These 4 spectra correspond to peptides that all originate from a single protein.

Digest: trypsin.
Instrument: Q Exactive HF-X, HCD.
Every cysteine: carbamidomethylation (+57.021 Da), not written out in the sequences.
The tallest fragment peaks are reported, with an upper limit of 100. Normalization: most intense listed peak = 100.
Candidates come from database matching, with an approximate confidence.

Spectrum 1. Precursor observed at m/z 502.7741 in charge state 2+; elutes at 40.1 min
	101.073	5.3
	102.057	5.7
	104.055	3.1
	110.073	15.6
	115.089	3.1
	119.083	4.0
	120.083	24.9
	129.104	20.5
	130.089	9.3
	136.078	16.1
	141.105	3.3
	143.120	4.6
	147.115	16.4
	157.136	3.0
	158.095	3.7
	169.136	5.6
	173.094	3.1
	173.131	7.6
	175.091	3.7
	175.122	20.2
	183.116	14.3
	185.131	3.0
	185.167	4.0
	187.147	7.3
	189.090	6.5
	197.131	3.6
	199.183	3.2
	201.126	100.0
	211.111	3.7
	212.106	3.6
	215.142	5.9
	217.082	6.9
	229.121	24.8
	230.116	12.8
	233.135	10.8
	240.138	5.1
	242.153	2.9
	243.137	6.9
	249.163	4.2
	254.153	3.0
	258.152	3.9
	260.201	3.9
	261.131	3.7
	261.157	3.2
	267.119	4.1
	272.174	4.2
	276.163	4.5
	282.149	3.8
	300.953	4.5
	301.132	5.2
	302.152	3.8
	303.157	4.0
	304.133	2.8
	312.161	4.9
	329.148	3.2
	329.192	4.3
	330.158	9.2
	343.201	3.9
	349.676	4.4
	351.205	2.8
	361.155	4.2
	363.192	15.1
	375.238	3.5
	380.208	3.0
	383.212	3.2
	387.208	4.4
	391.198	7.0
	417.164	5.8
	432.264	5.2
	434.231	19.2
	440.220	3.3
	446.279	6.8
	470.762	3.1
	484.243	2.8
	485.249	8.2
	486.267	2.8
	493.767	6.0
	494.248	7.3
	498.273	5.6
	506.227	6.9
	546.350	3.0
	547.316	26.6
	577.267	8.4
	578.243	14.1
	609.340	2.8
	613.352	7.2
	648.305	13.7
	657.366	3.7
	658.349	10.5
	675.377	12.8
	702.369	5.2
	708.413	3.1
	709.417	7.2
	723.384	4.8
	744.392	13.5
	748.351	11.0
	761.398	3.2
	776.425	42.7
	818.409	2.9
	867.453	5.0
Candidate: DLTQLASEK
Confidence: 99%
Assignments:
101.073 immonium Q
102.057 immonium E
129.104 y1-H2O+
130.089 y1-NH3+
147.115 y1+
201.126 a2+
211.111 b2-H2O+
229.121 b2+
276.163 y2+
312.161 b3-H2O+
343.201 LTQ internal
363.192 y3+
434.231 y4+
440.220 b4-H2O+
493.767 parent-H2O++
547.316 y5+
657.366 y6-H2O+
658.349 y6-NH3+
675.377 y6+
776.425 y7+
Probably mixed in: HYYNIGIAADTDR (3+), giving y1+ 175.122, b2+ 301.132, y3+ 391.198, y4+ 506.227, y5+ 577.267, b4+ 578.243, y6+ 648.305, b6+ 748.351, y8+ 818.409

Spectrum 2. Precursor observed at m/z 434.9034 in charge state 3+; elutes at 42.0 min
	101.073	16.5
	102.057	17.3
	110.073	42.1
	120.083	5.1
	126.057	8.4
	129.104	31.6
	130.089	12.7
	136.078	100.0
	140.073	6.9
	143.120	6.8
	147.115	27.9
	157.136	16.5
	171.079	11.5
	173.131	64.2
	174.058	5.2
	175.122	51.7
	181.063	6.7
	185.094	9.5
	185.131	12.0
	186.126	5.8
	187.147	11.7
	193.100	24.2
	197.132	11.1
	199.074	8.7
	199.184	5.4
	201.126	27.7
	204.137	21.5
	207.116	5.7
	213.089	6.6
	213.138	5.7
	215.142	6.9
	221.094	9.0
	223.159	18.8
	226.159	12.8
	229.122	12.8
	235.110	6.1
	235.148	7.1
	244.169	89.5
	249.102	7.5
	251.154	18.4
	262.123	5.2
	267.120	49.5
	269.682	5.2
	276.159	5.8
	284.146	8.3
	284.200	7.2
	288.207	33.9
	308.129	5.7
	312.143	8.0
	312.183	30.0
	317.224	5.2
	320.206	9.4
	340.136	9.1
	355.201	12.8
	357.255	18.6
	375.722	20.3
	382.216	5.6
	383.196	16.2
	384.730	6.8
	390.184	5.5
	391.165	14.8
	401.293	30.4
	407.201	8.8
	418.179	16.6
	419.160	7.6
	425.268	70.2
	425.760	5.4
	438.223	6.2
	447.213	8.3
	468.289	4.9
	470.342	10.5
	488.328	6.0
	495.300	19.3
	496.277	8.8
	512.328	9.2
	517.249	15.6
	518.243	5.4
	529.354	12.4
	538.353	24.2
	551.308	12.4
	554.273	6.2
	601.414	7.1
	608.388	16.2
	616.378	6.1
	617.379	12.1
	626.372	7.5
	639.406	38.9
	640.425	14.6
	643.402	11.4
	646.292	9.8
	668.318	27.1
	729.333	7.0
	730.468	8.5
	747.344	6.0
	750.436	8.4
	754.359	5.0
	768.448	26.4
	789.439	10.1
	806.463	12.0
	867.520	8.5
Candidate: QSGYVETILHR
Confidence: 99%
Assignments:
101.073 a1+
102.057 immonium E
110.073 immonium H
136.078 immonium Y
175.122 y1+
199.074 b2-NH3+
213.138 y3++
269.682 y4++
308.129 SGY internal
312.183 y2+
320.206 y5++
375.722 y6-H2O++
384.730 y6++
407.201 SGYV internal
418.179 b4-H2O+
419.160 b4-NH3+
425.268 y3+
517.249 b5-H2O+
538.353 y4+
639.406 y5+
646.292 b6-H2O+
747.344 b7-H2O+
750.436 y6-H2O+
768.448 y6+
867.520 y7+

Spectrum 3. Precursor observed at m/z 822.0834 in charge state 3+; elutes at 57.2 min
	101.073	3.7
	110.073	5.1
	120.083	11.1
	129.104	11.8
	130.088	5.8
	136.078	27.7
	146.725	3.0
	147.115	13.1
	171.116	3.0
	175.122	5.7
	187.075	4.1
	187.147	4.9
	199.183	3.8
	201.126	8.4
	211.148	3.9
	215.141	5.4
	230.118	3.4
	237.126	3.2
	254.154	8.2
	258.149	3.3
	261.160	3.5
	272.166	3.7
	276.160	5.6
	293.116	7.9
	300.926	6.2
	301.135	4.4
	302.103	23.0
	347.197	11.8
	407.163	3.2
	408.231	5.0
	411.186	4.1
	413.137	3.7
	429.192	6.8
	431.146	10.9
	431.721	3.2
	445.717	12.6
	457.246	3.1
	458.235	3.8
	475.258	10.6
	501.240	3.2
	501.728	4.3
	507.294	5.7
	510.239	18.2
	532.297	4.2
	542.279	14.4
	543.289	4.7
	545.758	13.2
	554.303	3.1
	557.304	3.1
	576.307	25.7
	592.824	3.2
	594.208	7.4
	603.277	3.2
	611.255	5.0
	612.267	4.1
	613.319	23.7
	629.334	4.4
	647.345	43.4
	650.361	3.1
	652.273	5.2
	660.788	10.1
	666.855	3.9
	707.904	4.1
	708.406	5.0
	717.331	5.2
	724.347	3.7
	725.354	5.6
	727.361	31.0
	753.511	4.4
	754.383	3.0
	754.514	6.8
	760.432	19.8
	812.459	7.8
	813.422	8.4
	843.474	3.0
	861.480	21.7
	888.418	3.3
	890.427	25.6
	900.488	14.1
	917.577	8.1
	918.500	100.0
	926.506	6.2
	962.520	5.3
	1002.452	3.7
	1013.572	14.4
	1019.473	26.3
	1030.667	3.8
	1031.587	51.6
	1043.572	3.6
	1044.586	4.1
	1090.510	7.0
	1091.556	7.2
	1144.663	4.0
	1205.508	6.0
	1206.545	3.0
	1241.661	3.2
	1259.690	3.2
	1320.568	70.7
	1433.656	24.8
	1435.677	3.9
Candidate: HYQLANYEADDIIGTLATQAEK
Confidence: 99%
Assignments:
101.073 immonium Q
110.073 immonium H
129.104 y1-H2O+
130.088 y1-NH3+
136.078 immonium Y
147.115 y1+
171.116 IG internal
187.075 AD internal
187.147 TL-CO internal
215.141 TL internal
230.118 TQ internal
254.154 IGT-H2O internal
258.149 y2-H2O+
272.166 IGT internal
276.160 y2+
293.116 YE internal
301.135 b2+
302.103 ADD internal
347.197 y3+
407.163 NYE internal
411.186 b3-H2O+
429.192 b3+
431.146 EADD internal
445.717 b7++
457.246 y4-H2O+
458.235 y4-NH3+
475.258 y4+
501.240 b8-H2O++
501.728 b8-NH3++
507.294 y10-H2O++
510.239 b8++
542.279 b4+
545.758 b9++
576.307 y5+
603.277 b10++
613.319 b5+
629.334 y6-H2O+
647.345 y6+
652.273 b11-NH3++
660.788 b11++
717.331 b12++
727.361 b6+
760.432 y7+
843.474 y8-H2O+
861.480 y8+
890.427 b7+
900.488 y9-H2O+
918.500 y9+
1002.452 b8-NH3+
1013.572 y10-H2O+
1019.473 b8+
1031.587 y10+
1090.510 b9+
1144.663 y11+
1259.690 y12+
1320.568 b11+
1433.656 b12+

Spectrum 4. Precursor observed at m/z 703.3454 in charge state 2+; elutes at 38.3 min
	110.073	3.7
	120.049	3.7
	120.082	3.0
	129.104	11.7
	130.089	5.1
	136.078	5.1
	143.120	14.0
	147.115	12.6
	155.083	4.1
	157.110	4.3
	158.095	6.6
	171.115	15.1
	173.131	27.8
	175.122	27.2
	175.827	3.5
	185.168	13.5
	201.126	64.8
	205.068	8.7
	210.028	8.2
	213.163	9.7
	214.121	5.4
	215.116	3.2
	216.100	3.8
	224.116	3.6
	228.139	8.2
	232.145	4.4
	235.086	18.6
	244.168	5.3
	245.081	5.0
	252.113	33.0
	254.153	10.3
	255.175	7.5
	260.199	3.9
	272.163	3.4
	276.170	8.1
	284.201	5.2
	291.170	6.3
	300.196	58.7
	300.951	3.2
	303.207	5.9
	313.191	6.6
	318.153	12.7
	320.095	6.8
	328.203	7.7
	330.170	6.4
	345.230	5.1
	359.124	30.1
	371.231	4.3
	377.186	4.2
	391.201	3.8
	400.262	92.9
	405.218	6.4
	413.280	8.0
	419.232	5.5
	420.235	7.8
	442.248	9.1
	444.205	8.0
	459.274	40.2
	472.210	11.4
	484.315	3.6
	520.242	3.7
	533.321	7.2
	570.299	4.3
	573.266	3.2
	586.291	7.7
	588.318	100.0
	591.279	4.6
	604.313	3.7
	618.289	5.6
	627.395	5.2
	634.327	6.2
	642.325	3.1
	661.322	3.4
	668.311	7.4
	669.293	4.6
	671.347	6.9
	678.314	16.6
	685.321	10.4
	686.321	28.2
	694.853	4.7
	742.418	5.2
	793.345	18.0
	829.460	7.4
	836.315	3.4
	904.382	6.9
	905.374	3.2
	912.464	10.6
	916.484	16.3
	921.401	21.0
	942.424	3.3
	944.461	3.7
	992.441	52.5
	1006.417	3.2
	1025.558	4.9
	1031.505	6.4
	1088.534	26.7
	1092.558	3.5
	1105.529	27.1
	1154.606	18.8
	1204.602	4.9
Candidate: GLM(+15.99)GDSSDNIPGVK
Confidence: 99%
Assignments:
129.104 y1-H2O+
130.089 y1-NH3+
143.120 a2+
147.115 y1+
171.115 b2+
254.153 b3-CH4SO+
303.207 y3+
318.153 b3+
400.262 y4+
586.291 y12-CH4SO++
618.289 y12++
627.395 y6+
671.347 parent-CH4SO++
742.418 y7+
829.460 y8+
916.484 y9+
942.424 b10-CH4SO+
1006.417 b10+
1031.505 y10+
1088.534 y11+
Probably mixed in: SLVIAQDSADETR (2+), giving y1+ 175.122, b2+ 201.126, y2+ 276.170, b3+ 300.196, b4+ 413.280, b5+ 484.315, y4+ 520.242, y5+ 591.279, y6+ 678.314, y7+ 793.345, y8+ 921.401, y9+ 992.441, y10+ 1105.529, y11+ 1204.602

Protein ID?
DNA polymerase I (polA, A0A1D2LXK9, Brochothrix thermosphacta).

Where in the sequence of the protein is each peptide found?
HYQLANYEADDIIGTLATQAEK (103-124), DLTQLASEK (138-146), GLMGDSSDNIPGVK (183-196), QSGYVETILHR (762-772).

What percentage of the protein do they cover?
Covered: 56 of 879 residues = 6%.